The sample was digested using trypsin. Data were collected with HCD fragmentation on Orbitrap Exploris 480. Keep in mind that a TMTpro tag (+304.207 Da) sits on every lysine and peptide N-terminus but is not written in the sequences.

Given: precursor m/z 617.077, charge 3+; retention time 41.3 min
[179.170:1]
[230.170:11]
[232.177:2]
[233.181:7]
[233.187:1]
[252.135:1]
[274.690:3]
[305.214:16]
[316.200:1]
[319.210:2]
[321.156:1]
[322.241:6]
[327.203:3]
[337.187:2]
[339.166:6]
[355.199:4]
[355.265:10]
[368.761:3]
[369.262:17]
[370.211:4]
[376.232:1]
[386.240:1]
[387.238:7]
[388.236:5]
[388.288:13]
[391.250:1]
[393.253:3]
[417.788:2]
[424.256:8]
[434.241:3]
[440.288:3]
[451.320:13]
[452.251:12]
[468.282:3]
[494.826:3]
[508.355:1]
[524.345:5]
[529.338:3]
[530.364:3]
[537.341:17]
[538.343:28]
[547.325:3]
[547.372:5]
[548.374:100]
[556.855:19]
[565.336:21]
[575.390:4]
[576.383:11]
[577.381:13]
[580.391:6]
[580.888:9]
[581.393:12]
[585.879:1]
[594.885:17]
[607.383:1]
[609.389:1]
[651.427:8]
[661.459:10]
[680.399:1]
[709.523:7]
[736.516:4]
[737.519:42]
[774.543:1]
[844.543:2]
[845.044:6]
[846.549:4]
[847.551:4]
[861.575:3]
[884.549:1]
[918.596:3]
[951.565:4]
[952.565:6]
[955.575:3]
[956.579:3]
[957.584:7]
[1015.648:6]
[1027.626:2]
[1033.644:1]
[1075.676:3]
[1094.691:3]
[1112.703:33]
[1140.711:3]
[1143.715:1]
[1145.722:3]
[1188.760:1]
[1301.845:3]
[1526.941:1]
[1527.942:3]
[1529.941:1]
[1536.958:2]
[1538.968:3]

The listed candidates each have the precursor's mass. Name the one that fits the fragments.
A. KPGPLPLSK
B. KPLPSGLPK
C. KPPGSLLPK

Candidate C. Totals of matched b and y ions: 11 for A, 14 for B and 20 for C.

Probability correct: 99%
Interpreted peaks: 252.135 is int(PPG) | 274.690 is y2++ | 305.214 is tag ion | 339.166 is int(PPGS) | 355.199 is int(PGSL) | 369.262 is b1++ | 417.788 is b2++ | 451.320 is y1 | 452.251 is int(PPGSL) | 468.282 is int(PGSLL) | 494.826 is b4++ | 529.338 is b5-H2O++ | 530.364 is y2-H2O | 538.343 is b5++ | 548.374 is y2 | 556.855 is y8++ | 565.336 is int(PPGSLL) | 585.879 is b6-H2O++ | 594.885 is b6++ | 651.427 is b7++ | 661.459 is y3 | 709.523 is a1 | 737.519 is b1 | 774.543 is y4 | 844.543 is y5-NH3 | 861.575 is y5 | 918.596 is y6 | 1015.648 is y7 | 1075.676 is b5 | 1094.691 is y8-H2O | 1112.703 is y8 | 1188.760 is b6 | 1301.845 is b7